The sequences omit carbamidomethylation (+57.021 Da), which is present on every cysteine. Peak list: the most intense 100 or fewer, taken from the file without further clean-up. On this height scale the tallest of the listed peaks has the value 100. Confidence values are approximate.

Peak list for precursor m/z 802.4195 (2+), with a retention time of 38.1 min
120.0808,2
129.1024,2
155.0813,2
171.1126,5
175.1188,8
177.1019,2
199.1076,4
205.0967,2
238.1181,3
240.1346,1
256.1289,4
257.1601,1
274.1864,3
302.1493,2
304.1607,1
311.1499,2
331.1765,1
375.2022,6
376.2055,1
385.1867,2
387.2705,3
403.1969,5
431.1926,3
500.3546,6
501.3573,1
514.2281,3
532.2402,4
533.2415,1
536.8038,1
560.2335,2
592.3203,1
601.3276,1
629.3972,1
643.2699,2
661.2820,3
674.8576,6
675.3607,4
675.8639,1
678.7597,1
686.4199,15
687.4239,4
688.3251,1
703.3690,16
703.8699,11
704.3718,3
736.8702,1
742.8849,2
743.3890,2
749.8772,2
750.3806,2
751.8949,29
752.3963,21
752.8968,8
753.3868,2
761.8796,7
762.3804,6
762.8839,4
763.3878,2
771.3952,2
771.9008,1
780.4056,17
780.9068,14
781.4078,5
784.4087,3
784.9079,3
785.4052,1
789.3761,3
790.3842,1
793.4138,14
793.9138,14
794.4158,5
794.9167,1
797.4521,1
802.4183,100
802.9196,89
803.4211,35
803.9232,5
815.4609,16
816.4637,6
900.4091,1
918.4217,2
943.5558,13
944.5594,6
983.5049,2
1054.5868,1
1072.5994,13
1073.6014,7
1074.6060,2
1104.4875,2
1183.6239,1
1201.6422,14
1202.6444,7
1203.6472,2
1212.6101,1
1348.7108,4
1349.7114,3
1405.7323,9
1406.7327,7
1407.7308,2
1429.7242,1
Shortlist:
#1 TPGFEEKEGELLVR | secure, 99%
Modifications: none
Formula: C71H114N18O24
Theoretical neutral mass: 1602.8253 Da
Protein: Malonate--CoA ligase ACSF3, mitochondrial (ACSF3, Q4G176)
Precursor neutral mass: 1602.824 Da
Stretches of unproven order: none
Ion assignments: 120.0808 is Imm-F | 155.0813 is internal-PG | 171.1126 is a2 | 175.1188 is y1 | 177.1019 is internal-GF-28 | 199.1076 is b2 | 205.0967 is internal-GF | 238.1181 is b3-18 | 256.1289 is b3 | 257.1601 is y2-17 | 274.1864 is y2 | 302.1493 is internal-PGF | 375.2022 is a4 | 376.2055 is a4 isotope | 385.1867 is b4-18 | 387.2705 is y3 | 403.1969 is b4 | 431.1926 is internal-PGFE | 500.3546 is y4 | 501.3573 is y4 isotope | 514.2281 is b5-18 | 532.2402 is b5 | 533.2415 is b5 isotope | 536.8038 is y9^2+ | 560.2335 is internal-PGFEE | 592.3203 is y10-18^2+ | 601.3276 is y10^2+ | 629.3972 is y5 | 643.2699 is b6-18 | 661.2820 is b6 | 674.8576 is y11^2+ | 675.3607 is y11^2+ isotope | 675.8639 is y11^2+ 2nd isotope | 686.4199 is y6 | 687.4239 is y6 isotope | 688.3251 is internal-PGFEEK | 703.3690 is y12^2+ | 703.8699 is y12^2+ isotope | 704.3718 is y12^2+ 2nd isotope | 742.8849 is y13-18^2+ | 743.3890 is y13-18^2+ isotope | 751.8949 is y13^2+ | 752.3963 is y13^2+ isotope | 752.8968 is y13^2+ 2nd isotope | 789.3761 is b7 | 790.3842 is b7 isotope | 793.4138 is parent-18^2+ | 793.9138 is parent-18^2+ isotope | 794.4158 is parent-18^2+ 2nd isotope | 794.9167 is parent-18^2+ 3rd isotope | 797.4521 is y7-18 | 802.4183 is parent^2+ | 802.9196 is parent^2+ isotope | 803.4211 is parent^2+ 2nd isotope | 803.9232 is parent^2+ 3rd isotope | 815.4609 is y7 | 816.4637 is y7 isotope | 900.4091 is b8-18 | 918.4217 is b8 | 943.5558 is y8 | 944.5594 is y8 isotope | 1054.5868 is y9-18 | 1072.5994 is y9 | 1073.6014 is y9 isotope | 1074.6060 is y9 2nd isotope | 1104.4875 is b10 | 1183.6239 is y10-18 | 1201.6422 is y10 | 1202.6444 is y10 isotope | 1203.6472 is y10 2nd isotope | 1348.7108 is y11 | 1349.7114 is y11 isotope | 1405.7323 is y12 | 1406.7327 is y12 isotope | 1407.7308 is y12 2nd isotope | 1429.7242 is b13

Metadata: The sample derives from Homo sapiens. Frag. method: HCD.